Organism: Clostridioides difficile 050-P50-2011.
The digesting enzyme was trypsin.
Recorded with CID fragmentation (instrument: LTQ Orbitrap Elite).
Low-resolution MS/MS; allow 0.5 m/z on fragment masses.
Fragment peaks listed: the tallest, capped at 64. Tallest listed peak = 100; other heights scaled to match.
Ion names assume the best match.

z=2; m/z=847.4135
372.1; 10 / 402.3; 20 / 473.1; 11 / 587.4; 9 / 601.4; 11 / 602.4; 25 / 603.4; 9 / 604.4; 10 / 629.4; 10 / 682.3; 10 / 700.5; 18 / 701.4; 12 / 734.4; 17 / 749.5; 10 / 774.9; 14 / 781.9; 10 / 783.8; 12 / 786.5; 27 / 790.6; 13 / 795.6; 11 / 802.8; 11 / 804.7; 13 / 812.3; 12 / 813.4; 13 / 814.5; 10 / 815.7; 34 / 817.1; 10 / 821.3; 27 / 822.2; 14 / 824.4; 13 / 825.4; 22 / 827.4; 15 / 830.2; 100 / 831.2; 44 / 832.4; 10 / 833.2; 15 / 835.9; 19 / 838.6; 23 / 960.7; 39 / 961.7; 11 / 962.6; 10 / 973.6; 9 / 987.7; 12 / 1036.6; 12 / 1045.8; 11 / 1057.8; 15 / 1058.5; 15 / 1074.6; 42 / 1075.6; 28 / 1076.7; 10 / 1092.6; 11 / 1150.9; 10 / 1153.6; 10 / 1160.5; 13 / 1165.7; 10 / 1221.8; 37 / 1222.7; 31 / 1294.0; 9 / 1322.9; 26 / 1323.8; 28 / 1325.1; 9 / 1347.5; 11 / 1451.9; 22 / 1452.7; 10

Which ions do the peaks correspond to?
402.3 [y_4], 749.5 [y_7], 960.7 [y_9], 1074.6 [y_10], 1221.8 [y_11], 1322.9 [y_12], 1451.9 [y_13], 790.6 [y_14++], 372.1 [b_3], 734.4 [b_6], 1092.6 [b_9], 602.4 [y_6 or b_5-H2O], 838.6 [parent-H2O++], 961.7 [y_9 iso1], 1222.7 [y_11 iso1], 1452.7 [y_13 iso1]

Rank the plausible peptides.
NQETFNNPFAEALAK 98%

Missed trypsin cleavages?
Zero missed sites.

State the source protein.
DNA topoisomerase 3 (topB, A0A9P3YNJ7), residues 688 to 702; number of other genes with the same peptide: 2.